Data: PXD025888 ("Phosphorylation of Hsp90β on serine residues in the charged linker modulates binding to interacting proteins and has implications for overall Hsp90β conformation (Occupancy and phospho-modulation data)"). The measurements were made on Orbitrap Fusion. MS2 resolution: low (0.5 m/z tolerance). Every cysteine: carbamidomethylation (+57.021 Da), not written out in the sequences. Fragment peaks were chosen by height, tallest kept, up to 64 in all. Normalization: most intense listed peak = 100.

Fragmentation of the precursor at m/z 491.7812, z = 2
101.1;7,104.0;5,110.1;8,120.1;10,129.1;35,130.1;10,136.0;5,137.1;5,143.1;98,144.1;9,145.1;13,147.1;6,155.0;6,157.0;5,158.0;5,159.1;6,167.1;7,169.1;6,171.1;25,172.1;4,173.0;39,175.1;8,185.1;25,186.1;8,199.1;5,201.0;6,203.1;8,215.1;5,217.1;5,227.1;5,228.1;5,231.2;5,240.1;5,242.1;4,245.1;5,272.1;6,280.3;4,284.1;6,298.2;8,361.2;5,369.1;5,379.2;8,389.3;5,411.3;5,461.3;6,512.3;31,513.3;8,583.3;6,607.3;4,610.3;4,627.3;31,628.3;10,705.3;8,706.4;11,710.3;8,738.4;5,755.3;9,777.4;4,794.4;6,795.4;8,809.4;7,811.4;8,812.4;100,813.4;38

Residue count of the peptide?
It has 9 residues.

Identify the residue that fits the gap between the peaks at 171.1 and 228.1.
The observed gap, 57.0, agrees with the residue mass of glycine (G), 57.0.

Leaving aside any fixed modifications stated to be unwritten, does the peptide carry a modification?
Yes, it bears a heavy SILAC label on R9.

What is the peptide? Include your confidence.
1. AVGQDTLLR[+10.0083] | 99%

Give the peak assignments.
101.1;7 [unknown],104.0;5 [unknown],110.1;8 [unknown],120.1;10 [unknown],129.1;35 [unknown],130.1;10 [unknown],136.0;5 [unknown],137.1;5 [unknown],143.1;98 [a2],144.1;9 [unknown],145.1;13 [unknown],147.1;6 [unknown],155.0;6 [unknown],157.0;5 [unknown],158.0;5 [unknown],159.1;6 [unknown],167.1;7 [y1-H2O],169.1;6 [unknown],171.1;25 [b2],172.1;4 [unknown],173.0;39 [unknown],175.1;8 [unknown],185.1;25 [y1],186.1;8 [unknown],199.1;5 [unknown],201.0;6 [unknown],203.1;8 [unknown],215.1;5 [unknown],217.1;5 [unknown],227.1;5 [unknown],228.1;5 [b3],231.2;5 [unknown],240.1;5 [unknown],242.1;4 [unknown],245.1;5 [unknown],272.1;6 [unknown],280.3;4 [y2-H2O],284.1;6 [unknown],298.2;8 [y2],361.2;5 [unknown],369.1;5 [unknown],379.2;8 [unknown],389.3;5 [unknown],411.3;5 [y3],461.3;6 [unknown],512.3;31 [y4],513.3;8 [y4 M+1],583.3;6 [unknown],607.3;4 [unknown],610.3;4 [y5-NH3],627.3;31 [y5],628.3;10 [y5 M+1],705.3;8 [unknown],706.4;11 [unknown],710.3;8 [unknown],738.4;5 [y6-NH3],755.3;9 [y6],777.4;4 [unknown],794.4;6 [y7-H2O],795.4;8 [y7-NH3],809.4;7 [unknown],811.4;8 [unknown],812.4;100 [y7],813.4;38 [y7 M+1]